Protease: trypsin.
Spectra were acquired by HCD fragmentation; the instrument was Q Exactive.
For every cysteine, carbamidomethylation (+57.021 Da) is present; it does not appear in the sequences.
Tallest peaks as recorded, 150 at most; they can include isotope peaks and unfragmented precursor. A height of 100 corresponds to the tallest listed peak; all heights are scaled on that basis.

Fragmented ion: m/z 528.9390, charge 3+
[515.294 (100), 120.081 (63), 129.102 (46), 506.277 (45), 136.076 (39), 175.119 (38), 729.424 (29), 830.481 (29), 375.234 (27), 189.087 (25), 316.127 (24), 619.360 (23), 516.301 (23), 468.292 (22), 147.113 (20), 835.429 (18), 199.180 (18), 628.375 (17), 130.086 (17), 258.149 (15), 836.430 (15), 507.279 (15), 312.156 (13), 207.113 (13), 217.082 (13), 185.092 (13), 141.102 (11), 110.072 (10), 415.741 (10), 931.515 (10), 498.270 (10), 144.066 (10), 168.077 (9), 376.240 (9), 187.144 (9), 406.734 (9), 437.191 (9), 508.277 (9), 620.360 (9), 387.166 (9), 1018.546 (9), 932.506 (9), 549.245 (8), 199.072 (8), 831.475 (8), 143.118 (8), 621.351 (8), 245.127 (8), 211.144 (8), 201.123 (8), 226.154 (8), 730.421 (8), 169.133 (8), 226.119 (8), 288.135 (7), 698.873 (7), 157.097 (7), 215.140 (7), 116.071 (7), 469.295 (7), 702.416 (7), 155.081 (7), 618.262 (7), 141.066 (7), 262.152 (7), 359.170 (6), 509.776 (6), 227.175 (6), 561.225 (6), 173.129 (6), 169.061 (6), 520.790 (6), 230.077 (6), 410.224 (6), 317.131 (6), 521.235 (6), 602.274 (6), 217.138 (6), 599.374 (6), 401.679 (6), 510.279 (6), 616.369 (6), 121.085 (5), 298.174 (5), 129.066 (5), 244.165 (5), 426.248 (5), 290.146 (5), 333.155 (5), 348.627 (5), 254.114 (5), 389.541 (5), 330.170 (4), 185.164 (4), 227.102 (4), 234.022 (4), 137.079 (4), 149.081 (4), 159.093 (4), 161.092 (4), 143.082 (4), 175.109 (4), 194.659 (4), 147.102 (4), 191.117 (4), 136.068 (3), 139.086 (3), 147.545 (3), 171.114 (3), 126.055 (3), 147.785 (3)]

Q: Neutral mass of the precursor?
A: The value is 1583.795 Da, the product of (m/z − 1.00728) and 3.

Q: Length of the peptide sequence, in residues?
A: Number of residues: 14.

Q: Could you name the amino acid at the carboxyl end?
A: R (arginine).

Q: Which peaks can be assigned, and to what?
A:
- y4, 515.294
- immonium F, 120.081
- immonium Y, 136.076
- y1, 175.119
- y6, 729.424
- y7, 830.481
- b3-NH3, 316.127
- y4 isotope, 516.301
- y5, 628.375
- y4^2, 258.149
- y7^2, 415.741
- y8, 931.515
- y4-NH3, 498.270
- b2-H2O, 168.077
- y7-H2O^2, 406.734
- b4-NH3, 387.166
- y9, 1018.546
- b5-H2O, 549.245
- y6 isotope, 730.421
- y9^2, 509.776
- b2-NH3, 169.061
- b3-NH3 isotope, 317.131
- y9^2 isotope, 510.279
- immonium F isotope, 121.085
- y2, 290.146
- b3, 333.155
- immonium Y isotope, 137.079

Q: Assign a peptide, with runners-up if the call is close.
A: QGFAYSTTTIPKDR
Probability correct: 99%

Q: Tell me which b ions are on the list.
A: b3.

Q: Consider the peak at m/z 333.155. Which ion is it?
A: m/z 333.155 is identified as b3, representing the first 3 residues (QGF), charge 1+.

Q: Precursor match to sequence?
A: Error in ppm: +0.5 (calculated m/z 528.9387).

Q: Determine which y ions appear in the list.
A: y1, y2, y4, y5, y6, y7, y8 and y9.